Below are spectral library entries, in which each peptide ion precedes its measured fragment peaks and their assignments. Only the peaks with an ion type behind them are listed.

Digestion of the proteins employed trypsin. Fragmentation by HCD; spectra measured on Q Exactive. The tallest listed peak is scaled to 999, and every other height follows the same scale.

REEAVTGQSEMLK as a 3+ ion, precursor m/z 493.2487
102.056=151 <Imm-E>
129.102=649 <y1-18>
130.086=169 <y1-17>
147.113=253 <y1>
260.197=144 <y2>
348.123=170 <int. SEM>
391.232=95 <y3>
415.194=422 <b3>
458.236=179 <a4>
486.229=999 <b4>
520.279=94 <y4>
557.306=397 <a5>
585.298=398 <b5>
607.310=249 <y5>
718.347=100 <y6-17>
792.388=132 <y7>
Assignment confidence: 0.99

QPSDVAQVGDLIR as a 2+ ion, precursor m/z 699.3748
175.119=794 <y1>
203.067=231 <int. SD>
208.108=447 <b2-18>
209.092=428 <b2-17>
296.125=139 <b3-17>
401.285=487 <y3>
411.151=740 <b4-17>
510.221=201 <b5-17>
573.336=505 <y5>
672.402=395 <y6>
690.366=631 <p-18^2>
783.444=152 <y7-17>
800.461=154 <y7>
871.502=999 <y8>
970.565=173 <y9>
979.452=204 <b10-18>
1172.618=426 <y11>
Assignment confidence: 0.99

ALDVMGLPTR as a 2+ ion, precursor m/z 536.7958
86.097=999 <Imm-L/I>
104.053=57 <Imm-M>
157.134=790 <a2>
175.119=200 <y1>
185.129=421 <b2>
187.108=229 <int. DV-28>
199.108=58 <int. PT>
215.102=82 <int. DV>
229.119=111 <int. LD>
300.156=657 <b3>
356.192=273 <y3-17>
373.220=276 <y3>
486.304=66 <y4>
543.326=624 <y5>
657.339=64 <y6-17>
674.366=712 <y6>
773.435=251 <y7>
888.462=549 <y8>
Assignment confidence: 0.99

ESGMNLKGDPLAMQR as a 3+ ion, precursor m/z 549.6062
175.119=344 <y1>
185.128=63 <int. LA>
189.087=125 <a2>
199.072=103 <b2-18>
286.150=133 <y2-17>
301.150=139 <int. KGD>
303.111=110 <int. GMN>
303.178=115 <y2>
414.234=63 <int. LKGD>
434.218=296 <y3>
501.177=146 <b5-18>
505.256=999 <y4>
508.272=82 <y9^2>
614.260=134 <b6-18>
618.345=196 <y5>
715.393=593 <y6>
887.439=170 <y8>
914.405=416 <b9-18>
1015.544=78 <y9>
Assignment confidence: 0.99